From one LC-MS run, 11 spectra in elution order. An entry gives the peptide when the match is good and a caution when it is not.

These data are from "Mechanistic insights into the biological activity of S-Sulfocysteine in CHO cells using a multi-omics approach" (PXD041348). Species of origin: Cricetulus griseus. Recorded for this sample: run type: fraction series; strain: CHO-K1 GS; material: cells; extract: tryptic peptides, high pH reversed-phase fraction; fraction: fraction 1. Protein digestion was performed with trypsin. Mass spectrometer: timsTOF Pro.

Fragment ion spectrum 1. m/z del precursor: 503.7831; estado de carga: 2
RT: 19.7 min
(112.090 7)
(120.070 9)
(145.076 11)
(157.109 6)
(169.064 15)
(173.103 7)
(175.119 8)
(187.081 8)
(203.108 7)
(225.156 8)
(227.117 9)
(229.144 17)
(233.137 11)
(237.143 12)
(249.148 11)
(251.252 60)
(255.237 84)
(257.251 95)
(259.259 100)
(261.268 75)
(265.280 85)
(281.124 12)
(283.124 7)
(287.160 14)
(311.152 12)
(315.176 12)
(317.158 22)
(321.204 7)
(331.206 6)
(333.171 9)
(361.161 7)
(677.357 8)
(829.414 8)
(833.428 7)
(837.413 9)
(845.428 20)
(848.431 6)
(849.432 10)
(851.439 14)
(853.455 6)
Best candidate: [TMTpro]-QGEGGVR
Reliability: 85%
Also possible: nothing close
PTMs: a TMTpro tag on the N-terminus; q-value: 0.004
Peak annotations:
- 157.109: y(1)-H2O
- 175.119: y(1)
- 331.206: y(3)

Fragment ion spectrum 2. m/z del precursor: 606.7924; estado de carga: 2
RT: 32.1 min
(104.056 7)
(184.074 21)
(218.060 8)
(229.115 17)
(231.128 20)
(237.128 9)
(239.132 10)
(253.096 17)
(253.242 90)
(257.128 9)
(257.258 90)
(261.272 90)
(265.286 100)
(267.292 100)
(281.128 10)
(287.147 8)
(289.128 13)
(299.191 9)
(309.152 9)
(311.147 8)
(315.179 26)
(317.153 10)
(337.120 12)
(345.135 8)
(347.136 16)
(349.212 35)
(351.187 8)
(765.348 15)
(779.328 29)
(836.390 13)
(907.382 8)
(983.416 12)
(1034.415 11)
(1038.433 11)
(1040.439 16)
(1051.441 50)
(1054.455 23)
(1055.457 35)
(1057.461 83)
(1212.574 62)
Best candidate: [TMTpro]-EGGC[Carbamidomethyl]GAAMR
Reliability: 90%
Also possible: nothing close
PTMs: a TMTpro tag on the N-terminus and carbamidomethylation on C4; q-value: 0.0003
Peak annotations:
- 289.128: y(2)-NH3
- 765.348: b(5)
- 779.328: y(8)
- 836.390: b(6)
- 1212.574: precursor

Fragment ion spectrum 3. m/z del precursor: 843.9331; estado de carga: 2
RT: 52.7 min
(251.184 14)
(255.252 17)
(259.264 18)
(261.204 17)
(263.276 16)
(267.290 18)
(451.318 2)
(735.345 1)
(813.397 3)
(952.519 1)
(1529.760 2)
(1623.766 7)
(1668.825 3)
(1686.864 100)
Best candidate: [TMTpro]-EEGDNC[Carbamidomethyl]QVK[TMTpro]
Reliability: 90%
Also possible: nothing close
PTMs: a TMTpro tag on the N-terminus, carbamidomethylation on C6 and a TMTpro tag on K9; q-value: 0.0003
Peak annotations:
- 451.318: y(1)
- 735.345: b(4)
- 952.519: y(5)
- 1686.864: precursor

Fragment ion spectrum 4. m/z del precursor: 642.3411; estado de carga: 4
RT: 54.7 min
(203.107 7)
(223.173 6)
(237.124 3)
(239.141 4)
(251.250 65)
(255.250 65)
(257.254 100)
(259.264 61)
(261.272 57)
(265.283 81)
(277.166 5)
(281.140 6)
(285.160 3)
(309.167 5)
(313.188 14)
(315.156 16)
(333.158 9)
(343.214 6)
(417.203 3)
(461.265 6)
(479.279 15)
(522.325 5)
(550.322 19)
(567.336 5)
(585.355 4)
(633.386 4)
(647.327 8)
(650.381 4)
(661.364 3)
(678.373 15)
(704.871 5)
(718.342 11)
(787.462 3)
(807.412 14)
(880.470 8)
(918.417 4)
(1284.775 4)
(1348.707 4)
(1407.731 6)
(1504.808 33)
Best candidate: [TMTpro]-SSAQEPSAPGK[TMTpro]AEASGEQAR
Reliability: 90%
Also possible: nothing close
PTMs: a TMTpro tag on the N-terminus and a TMTpro tag on K11; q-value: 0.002
Peak annotations:
- 315.156: y(6)-H2O²⁺
- 461.265: b(2)-H2O
- 479.279: b(2)
- 522.325: a(3)
- 550.322: b(3)
- 633.386: internal K[TMTpro]AE
- 650.381: a(4)
- 678.373: b(4)
- 718.342: y(7)
- 787.462: internal PGK[TMTpro]AE
- 807.412: b(5)
- 880.470: y(15)²⁺
- 918.417: y(9)
- 1407.731: y(11)
- 1504.808: y(12)

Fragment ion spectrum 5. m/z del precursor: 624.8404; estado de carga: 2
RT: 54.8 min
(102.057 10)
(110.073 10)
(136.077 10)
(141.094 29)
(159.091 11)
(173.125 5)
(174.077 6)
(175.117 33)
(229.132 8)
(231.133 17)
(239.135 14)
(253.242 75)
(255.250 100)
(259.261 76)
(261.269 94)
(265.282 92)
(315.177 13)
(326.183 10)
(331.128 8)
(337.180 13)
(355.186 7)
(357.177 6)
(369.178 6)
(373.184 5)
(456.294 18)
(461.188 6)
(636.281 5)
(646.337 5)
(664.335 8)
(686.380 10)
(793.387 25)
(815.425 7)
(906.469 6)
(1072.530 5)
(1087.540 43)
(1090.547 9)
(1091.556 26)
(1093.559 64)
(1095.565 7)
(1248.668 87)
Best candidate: [TMTpro]-EETEIPAR
Reliability: 90%
Also possible: nothing close
PTMs: a TMTpro tag on the N-terminus; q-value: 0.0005
Peak annotations:
- 175.117: y(1)
- 229.132: y(2)-NH3
- 326.183: y(3)-NH3
- 456.294: y(4)
- 646.337: b(3)-H2O
- 664.335: b(3)
- 686.380: y(6)
- 793.387: b(4)
- 815.425: y(7)
- 906.469: b(5)
- 1248.668: precursor

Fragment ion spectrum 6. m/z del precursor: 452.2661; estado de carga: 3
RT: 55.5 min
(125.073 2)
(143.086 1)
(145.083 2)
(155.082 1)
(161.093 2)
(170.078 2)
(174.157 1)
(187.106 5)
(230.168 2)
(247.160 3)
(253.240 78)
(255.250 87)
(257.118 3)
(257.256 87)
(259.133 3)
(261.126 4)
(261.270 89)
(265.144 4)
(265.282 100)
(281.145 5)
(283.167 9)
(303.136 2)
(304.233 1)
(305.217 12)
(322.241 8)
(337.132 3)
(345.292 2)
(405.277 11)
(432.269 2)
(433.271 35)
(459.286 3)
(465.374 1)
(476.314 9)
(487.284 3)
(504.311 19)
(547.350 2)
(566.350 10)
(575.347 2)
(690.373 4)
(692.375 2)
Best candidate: [TMTpro]-QAADVDK[TMTpro]
Reliability: 98%
Also possible: nothing close
PTMs: a TMTpro tag on the N-terminus and a TMTpro tag on K7; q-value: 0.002
Peak annotations:
- 305.217: whole tag
- 405.277: a(1)
- 433.271: b(1)
- 476.314: a(2)
- 487.284: b(2)-NH3
- 504.311: b(2)
- 547.350: a(3)
- 566.350: y(2)
- 575.347: b(3)
- 690.373: b(4)

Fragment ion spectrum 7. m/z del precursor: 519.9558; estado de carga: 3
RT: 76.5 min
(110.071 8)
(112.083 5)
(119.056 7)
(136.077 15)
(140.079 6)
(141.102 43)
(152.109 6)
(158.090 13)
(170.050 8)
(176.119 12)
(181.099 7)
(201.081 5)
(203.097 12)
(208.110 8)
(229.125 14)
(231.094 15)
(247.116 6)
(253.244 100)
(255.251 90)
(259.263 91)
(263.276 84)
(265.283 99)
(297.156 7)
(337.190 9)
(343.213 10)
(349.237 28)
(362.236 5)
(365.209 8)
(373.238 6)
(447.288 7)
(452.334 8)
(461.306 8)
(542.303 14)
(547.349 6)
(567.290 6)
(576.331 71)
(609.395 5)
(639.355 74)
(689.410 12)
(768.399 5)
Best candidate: [TMTpro]-GVDLTEPAQPAR
Reliability: 99%
Also possible: nothing close
PTMs: a TMTpro tag on the N-terminus; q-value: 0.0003
Peak annotations:
- 158.090: y(1)-NH3
- 229.125: y(2)-NH3
- 297.156: internal PAQ
- 343.213: y(3)
- 362.236: b(1)
- 461.306: b(2)
- 542.303: y(5)
- 576.331: b(3)
- 639.355: y(6)
- 689.410: b(4)
- 768.399: y(7)

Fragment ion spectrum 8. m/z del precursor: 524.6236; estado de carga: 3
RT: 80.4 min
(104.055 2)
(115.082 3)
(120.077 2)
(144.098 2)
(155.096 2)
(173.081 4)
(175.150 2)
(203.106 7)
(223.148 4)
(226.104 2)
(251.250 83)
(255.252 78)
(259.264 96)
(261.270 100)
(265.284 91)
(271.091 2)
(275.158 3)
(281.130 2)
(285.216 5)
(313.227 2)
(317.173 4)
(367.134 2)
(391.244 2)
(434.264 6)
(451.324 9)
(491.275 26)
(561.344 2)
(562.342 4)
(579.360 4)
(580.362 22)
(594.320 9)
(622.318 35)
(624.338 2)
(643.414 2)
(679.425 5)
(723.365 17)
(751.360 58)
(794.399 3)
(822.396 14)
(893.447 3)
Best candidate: [TMTpro]-EGMEAAVEK[TMTpro]
Reliability: 99%
Also possible: nothing close
PTMs: a TMTpro tag on the N-terminus and a TMTpro tag on K9; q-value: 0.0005
Peak annotations:
- 104.055: Imm-M
- 434.264: b(1)
- 451.324: y(1)
- 491.275: b(2)
- 562.342: y(2)-H2O
- 580.362: y(2)
- 594.320: a(3)
- 622.318: b(3)
- 679.425: y(3)
- 723.365: a(4)
- 751.360: b(4)
- 794.399: a(5)
- 822.396: b(5)
- 893.447: b(6)

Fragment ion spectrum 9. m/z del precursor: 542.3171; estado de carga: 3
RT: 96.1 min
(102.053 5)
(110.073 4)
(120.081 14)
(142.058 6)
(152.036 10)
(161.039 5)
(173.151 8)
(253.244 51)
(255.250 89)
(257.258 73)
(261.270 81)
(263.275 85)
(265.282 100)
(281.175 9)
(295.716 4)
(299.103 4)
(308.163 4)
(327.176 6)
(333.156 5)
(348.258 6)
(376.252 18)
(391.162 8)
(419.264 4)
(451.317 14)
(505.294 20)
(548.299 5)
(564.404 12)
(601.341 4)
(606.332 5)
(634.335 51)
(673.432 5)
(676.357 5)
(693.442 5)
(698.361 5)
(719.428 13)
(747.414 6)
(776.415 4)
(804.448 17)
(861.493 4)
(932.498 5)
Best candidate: [TMTpro]-AEELGQELK[TMTpro]
Reliability: 99%
Also possible: nothing close
PTMs: a TMTpro tag on the N-terminus and a TMTpro tag on K9; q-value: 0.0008
Peak annotations:
- 348.258: a(1)
- 376.252: b(1)
- 451.317: y(1)
- 505.294: b(2)
- 564.404: y(2)
- 606.332: a(3)
- 634.335: b(3)
- 693.442: y(3)
- 719.428: a(4)
- 747.414: b(4)
- 804.448: b(5)
- 861.493: y(5)-NH3
- 932.498: b(6)

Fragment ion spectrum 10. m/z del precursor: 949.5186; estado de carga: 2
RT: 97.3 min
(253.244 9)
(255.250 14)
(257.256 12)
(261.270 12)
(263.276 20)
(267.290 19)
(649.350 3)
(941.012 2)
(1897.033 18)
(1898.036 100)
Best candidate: [TMTpro]-ASADQIEEEVAK[TMTpro]
Reliability: 60%
Also possible: nothing close
Peak annotations:
- 649.350: b(4)
- 941.012: precursor-NH3²⁺
- 1898.036: precursor

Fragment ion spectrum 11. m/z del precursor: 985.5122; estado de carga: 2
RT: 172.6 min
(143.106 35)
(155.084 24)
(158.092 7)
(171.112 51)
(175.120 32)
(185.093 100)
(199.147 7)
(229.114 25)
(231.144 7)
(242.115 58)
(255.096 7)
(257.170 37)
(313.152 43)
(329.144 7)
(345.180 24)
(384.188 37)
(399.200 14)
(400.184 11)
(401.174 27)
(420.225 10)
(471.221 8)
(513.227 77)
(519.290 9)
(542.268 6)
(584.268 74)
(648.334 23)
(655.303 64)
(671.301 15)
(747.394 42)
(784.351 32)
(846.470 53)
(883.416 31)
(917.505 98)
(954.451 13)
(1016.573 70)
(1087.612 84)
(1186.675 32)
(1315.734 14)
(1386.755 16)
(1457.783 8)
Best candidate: [Acetyl]-AAGAAEAAEVAVAVVEVGSTR
Reliability: 99%
Also possible: nothing close
PTMs: acetylation on the N-terminus; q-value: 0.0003
Peak annotations:
- 158.092: y(1)-NH3
- 171.112: internal VA
- 175.120: y(1)
- 185.093: b(2)
- 242.115: b(3)
- 313.152: b(4)
- 329.144: internal GAAE
- 345.180: internal VGST
- 384.188: b(5)
- 420.225: y(4)
- 513.227: b(6)
- 519.290: y(5)
- 584.268: b(7)
- 648.334: y(6)
- 655.303: b(8)
- 747.394: y(7)
- 784.351: b(9)
- 846.470: y(8)
- 883.416: b(10)
- 917.505: y(9)
- 954.451: b(11)
- 1016.573: y(10)
- 1087.612: y(11)
- 1186.675: y(12)
- 1315.734: y(13)
- 1386.755: y(14)
- 1457.783: y(15)